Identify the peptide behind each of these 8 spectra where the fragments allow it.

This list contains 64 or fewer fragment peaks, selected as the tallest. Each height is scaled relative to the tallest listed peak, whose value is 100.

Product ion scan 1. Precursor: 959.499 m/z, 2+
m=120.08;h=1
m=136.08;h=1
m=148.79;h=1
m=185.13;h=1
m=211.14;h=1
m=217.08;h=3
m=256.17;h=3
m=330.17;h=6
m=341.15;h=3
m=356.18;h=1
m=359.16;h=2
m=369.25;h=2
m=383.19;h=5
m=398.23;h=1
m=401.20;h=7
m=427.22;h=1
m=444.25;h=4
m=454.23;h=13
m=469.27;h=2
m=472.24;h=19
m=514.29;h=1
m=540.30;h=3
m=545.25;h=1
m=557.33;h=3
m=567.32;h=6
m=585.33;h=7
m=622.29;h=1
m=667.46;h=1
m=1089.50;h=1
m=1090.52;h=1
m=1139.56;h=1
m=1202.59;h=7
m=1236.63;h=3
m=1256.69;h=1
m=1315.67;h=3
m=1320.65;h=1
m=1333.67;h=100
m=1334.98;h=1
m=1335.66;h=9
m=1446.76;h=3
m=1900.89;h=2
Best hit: SELAALPPSVQEEHGQLL
Certainty: 0.90
Backbone bonds with an ion: 8 of 17
Peak identities:
185.13: int LA
211.14: int LP
217.08: b2
256.17: int LAA
330.17: b3
369.25: int LAAL
383.19: b4-18
401.20: b4
444.25: a5
454.23: b5-18
472.24: b5
557.33: a6
567.32: y5
585.33: b6
1139.56: y10
1236.63: y11
1315.67: y12-18
1333.67: y12
1446.76: y13

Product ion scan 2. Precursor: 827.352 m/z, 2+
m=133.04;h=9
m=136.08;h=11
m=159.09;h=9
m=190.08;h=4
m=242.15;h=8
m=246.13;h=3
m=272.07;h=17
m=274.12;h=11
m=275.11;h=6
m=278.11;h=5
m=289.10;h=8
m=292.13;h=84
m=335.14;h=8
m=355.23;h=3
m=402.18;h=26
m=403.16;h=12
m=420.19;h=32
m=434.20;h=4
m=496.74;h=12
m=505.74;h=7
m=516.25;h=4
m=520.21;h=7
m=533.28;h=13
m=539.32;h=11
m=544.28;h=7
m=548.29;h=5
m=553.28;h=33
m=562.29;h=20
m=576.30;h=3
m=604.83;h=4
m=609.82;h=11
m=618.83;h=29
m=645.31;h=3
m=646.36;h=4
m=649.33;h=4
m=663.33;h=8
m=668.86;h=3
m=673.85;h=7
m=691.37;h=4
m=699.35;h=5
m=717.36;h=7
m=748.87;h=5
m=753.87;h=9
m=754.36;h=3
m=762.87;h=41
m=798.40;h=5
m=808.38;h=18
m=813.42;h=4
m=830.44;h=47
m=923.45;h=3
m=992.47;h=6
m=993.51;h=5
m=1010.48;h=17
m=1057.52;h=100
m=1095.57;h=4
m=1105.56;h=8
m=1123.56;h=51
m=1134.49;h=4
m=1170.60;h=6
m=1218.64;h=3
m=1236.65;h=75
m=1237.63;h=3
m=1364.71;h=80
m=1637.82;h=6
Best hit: no confident match

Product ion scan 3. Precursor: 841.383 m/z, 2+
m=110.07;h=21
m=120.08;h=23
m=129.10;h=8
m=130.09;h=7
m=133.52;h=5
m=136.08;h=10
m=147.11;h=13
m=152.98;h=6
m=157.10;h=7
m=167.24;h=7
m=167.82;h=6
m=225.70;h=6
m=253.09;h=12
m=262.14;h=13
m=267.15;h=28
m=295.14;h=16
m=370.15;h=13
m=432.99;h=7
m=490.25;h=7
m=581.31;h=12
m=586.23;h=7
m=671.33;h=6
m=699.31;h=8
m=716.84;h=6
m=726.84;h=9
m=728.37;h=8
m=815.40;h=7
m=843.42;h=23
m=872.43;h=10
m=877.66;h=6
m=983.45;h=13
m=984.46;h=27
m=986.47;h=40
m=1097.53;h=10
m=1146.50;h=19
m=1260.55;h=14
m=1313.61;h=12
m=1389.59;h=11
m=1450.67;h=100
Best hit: TMHDTIGC[Carbamidomethyl]YLDIDK
Certainty: 0.90
Backbone bonds with an ion: 6 of 13
Peak identities:
110.07: imm(H)
129.10: y1-18
130.09: y1-17
136.08: imm(Y)
147.11: y1
262.14: y2
370.15: b3
490.25: y4
586.23: b5
699.31: b6
716.84: y12-17^2+
983.45: y8

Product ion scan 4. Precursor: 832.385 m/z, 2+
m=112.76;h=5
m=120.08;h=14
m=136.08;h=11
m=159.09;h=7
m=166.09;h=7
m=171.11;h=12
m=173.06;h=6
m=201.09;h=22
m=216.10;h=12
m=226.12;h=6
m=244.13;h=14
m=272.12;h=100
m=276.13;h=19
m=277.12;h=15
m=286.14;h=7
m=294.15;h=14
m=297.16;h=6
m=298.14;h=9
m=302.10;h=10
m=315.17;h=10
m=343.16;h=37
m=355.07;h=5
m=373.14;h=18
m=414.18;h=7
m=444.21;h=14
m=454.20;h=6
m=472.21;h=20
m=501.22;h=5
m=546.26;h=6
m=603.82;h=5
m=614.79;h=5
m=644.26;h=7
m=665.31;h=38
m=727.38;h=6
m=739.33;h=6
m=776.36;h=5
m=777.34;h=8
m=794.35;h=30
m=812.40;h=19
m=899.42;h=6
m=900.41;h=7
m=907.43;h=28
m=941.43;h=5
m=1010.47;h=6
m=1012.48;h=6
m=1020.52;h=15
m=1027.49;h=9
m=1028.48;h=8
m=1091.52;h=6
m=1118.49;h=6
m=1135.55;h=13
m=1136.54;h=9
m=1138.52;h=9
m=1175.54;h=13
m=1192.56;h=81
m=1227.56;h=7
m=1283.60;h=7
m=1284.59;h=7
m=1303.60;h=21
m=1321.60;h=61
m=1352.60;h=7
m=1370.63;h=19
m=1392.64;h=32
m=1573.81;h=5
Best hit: GDVAEGDLIEHFSQF
Certainty: 0.99
Backbone bonds with an ion: 13 of 14
Peak identities:
120.08: imm(F)
166.09: y1
171.11: int VA
173.06: b2
201.09: int AE
216.10: int SQ
244.13: a3
272.12: b3
276.13: y2-18
277.12: y2-17
286.14: int DVA
294.15: y2
302.10: int EGD
315.17: a4
343.16: b4
373.14: int AEGD
414.18: int EHF
444.21: a5
454.20: b5-18
472.21: b5
644.26: b7
665.31: y5
739.33: b8-18
794.35: y6
907.43: y7
1020.52: y8
1135.55: y9
1136.54: b11
1175.54: y10-17
1192.56: y10
1283.60: b12
1303.60: y11-18
1321.60: y11
1352.60: b13-18
1370.63: b13
1392.64: y12

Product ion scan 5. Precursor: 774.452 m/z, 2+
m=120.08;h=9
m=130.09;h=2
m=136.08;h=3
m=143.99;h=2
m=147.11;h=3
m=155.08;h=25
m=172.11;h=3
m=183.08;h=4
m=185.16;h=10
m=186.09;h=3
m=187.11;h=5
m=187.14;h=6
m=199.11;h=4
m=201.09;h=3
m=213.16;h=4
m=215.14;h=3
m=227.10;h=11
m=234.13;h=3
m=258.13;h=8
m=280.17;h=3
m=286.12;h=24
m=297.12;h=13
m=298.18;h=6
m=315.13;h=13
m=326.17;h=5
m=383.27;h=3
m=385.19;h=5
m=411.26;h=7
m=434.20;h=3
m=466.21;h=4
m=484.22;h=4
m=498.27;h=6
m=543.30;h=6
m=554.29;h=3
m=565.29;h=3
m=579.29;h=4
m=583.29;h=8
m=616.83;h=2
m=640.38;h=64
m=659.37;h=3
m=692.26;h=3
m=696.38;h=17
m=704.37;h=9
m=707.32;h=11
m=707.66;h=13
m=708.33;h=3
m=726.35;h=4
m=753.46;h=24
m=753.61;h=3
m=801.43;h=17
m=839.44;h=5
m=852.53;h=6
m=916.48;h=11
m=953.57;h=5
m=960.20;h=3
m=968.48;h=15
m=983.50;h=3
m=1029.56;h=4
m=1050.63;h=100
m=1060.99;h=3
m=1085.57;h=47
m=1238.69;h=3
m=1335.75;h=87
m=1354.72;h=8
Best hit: VIPGMPTVIPPGLTR
Certainty: 0.99
Backbone bonds with an ion: 7 of 14
Peak identities:
155.08: int PG
185.16: a2
187.14: int LT-28
199.11: int PT
213.16: b2
215.14: int LT
280.17: int PTV-18
286.12: int PGM
298.18: int PTV
411.26: int PTVI
484.22: int PGMPT
498.27: b5
583.29: int PGMPTV
640.38: y6
659.37: y13-18^2+
696.38: b7
753.46: y7
852.53: y8
953.57: y9
1050.63: y10
1238.69: y12
1335.75: y13

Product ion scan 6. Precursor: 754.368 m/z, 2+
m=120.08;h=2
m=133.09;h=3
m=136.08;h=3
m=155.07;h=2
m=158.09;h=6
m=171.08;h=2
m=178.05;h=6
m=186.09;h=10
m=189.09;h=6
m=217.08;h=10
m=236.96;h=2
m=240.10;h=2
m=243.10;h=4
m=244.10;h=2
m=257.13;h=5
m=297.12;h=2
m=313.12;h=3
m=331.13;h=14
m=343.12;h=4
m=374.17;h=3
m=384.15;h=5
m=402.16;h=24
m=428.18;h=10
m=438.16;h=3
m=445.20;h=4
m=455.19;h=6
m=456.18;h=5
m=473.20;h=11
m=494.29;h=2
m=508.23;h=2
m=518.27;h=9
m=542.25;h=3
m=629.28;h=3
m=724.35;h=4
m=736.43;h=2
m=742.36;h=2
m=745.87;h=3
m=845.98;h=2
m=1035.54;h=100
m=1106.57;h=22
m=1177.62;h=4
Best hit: SENAAPSDLESIFK
Certainty: 0.90
Backbone bonds with an ion: 6 of 13
Peak identities:
120.08: imm(F)
158.09: int NA-28
186.09: int NA
189.09: a2
217.08: b2
257.13: int NAA
313.12: b3-18
331.13: b3
374.17: a4
384.15: b4-18
402.16: b4
455.19: b5-18
456.18: b5-17
473.20: b5
494.29: y4
518.27: y9^2+
542.25: int PSDLE
629.28: int PSDLES
736.43: y6
745.87: precursor-17^2+
1035.54: y9
1106.57: y10
1177.62: y11

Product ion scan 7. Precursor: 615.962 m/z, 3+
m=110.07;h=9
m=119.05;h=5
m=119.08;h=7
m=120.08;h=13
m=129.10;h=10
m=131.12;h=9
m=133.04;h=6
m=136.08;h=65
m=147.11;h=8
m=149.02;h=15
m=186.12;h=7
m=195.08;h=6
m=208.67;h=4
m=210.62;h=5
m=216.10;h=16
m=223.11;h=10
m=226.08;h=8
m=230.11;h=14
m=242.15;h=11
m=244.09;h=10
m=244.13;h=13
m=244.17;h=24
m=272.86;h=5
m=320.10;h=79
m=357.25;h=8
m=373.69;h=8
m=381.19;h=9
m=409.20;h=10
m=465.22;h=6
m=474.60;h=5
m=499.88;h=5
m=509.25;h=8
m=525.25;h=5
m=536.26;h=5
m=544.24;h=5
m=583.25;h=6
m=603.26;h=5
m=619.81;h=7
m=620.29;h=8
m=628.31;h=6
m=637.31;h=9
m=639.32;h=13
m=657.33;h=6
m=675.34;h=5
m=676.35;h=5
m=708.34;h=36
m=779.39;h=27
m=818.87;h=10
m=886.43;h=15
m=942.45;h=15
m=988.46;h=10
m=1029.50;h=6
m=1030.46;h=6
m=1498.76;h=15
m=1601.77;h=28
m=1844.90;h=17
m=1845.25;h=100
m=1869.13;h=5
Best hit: TQSSASLAASYAAQQHPQ
Certainty: 0.99
Backbone bonds with an ion: 10 of 17
Peak identities:
110.07: imm(H)
136.08: imm(Y)
230.11: b2
244.13: y2
381.19: y3
465.22: int AQQH
509.25: y4
544.24: b6-18
620.29: y5-17
637.31: y5
657.33: b7-18
675.34: b7
708.34: y6
779.39: y7
886.43: b10-18
942.45: y8
1029.50: y9

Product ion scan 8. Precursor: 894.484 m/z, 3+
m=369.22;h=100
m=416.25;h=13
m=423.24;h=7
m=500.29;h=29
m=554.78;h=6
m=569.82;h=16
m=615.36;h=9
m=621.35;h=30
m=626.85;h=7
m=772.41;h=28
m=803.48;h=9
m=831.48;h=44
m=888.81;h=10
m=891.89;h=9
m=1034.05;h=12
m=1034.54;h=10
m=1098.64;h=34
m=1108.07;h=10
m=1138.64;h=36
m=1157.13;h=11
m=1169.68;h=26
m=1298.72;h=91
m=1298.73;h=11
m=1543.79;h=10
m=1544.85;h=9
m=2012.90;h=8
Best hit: RDLHVPIPAVAEMNPNVNVFVPPR
Certainty: 0.90
Backbone bonds with an ion: 10 of 23
Peak identities:
369.22: y3
416.25: b7^2+
500.29: b9^2+
569.82: y10^2+
615.36: y5
621.35: b5
626.85: y11^2+
772.41: b14^2+
803.48: a7
831.48: b7
888.81: precursor-17^3+
1034.05: b19^2+
1098.64: b10
1138.64: y10
1157.13: b21^2+
1169.68: b11
1298.72: b12
1543.79: b14

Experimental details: Sampled organism(s): Homo sapiens. 293T cells expressing HA- or Flag-tagged ZMYND8, ubiquitin and SPOP; anti-HA/anti-Flag agarose pull-down, SDS elution, trypsin digestion; EASY-nLC 1200 reversed-phase nanoLC, Orbitrap Exploris 480, HCD MS/MS, data-dependent acquisition. The digest was prepared with trypsin. Fragment m/z values are singly charged equivalents where a charge could be assigned, and as recorded otherwise.